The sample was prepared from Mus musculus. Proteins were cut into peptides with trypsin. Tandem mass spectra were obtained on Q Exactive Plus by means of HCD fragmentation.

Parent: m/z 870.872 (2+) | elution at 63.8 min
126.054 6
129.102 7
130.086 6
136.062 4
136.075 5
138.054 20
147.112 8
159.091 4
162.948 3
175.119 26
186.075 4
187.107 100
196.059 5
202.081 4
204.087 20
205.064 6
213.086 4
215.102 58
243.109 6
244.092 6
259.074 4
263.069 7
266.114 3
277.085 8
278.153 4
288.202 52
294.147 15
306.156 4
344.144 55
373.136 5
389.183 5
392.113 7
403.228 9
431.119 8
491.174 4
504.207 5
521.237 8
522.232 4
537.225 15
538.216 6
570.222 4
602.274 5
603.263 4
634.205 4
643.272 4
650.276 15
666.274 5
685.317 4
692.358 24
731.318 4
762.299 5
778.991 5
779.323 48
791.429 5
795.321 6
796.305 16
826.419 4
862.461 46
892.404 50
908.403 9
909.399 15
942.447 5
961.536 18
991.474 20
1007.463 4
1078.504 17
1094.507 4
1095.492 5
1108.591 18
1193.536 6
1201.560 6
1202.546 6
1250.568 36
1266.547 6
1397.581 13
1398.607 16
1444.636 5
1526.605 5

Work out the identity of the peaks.
y1-H2O (129.102), y1-NH3 (130.086), y1 (147.112), a2 (187.107), int M(ox)G (205.064), b2 (215.102), int EN (244.092), int EM(ox)-H2O (259.074), int EM(ox) (277.085), y2 (278.153), b3 (344.144), int EEN (373.136), y3-H2O (389.183), b4 (491.174), y4-NH3 (504.207), y4 (521.237), y5 (650.276), y6-NH3 (762.299), y6 (779.323), y7 (892.404), y8 (991.474), y9 (1078.504), y10 (1193.536), y12 (1397.581)

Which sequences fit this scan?
DVEM(ox)GN(deam)SVIEENEMK (confidence 99%)